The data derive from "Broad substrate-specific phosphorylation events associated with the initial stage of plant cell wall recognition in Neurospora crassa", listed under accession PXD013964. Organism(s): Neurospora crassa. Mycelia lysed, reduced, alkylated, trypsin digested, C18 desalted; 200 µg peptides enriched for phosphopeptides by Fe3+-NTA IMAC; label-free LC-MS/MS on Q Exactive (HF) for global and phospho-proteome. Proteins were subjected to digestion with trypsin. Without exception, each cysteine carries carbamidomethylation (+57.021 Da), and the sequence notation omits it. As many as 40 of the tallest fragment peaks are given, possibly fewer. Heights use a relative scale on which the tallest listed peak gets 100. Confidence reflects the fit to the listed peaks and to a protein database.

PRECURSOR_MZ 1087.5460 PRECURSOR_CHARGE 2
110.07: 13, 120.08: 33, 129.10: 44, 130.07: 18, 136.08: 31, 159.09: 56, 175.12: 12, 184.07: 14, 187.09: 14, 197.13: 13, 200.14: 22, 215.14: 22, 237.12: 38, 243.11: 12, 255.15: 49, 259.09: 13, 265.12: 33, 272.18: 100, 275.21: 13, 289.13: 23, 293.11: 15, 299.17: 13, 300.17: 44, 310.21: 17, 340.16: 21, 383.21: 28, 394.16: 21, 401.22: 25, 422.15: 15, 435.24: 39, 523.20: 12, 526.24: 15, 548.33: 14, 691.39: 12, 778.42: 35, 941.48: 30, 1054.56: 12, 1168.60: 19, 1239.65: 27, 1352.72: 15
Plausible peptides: {"WLTYEELANLYSE[+14.0157]LCKK": "good, 90%"}
Theoretical neutral mass: 2173.0765 Da
Error: +0.4 ppm
Matched intensity: 76%
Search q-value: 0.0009
Residues whose order the peaks leave open: W1-L2, Y4-E6
Fragment ions:
129.10	y1-H2O
136.08	imm(Y)
159.09	imm(W)
197.13	int LT-H2O
215.14	int LT
237.12	int TY-CO
259.09	int EE
265.12	int TY
272.18	a2
275.21	y2
289.13	int CK
293.11	int YE
299.17	int LAN
300.17	b2
383.21	b3-H2O
394.16	int TYE
401.22	b3
422.15	int YEE
435.24	y3
523.20	int TYEE
548.33	y4
691.39	y5
778.42	y6
941.48	y7
1054.56	y8
1168.60	y9
1239.65	y10
1352.72	y11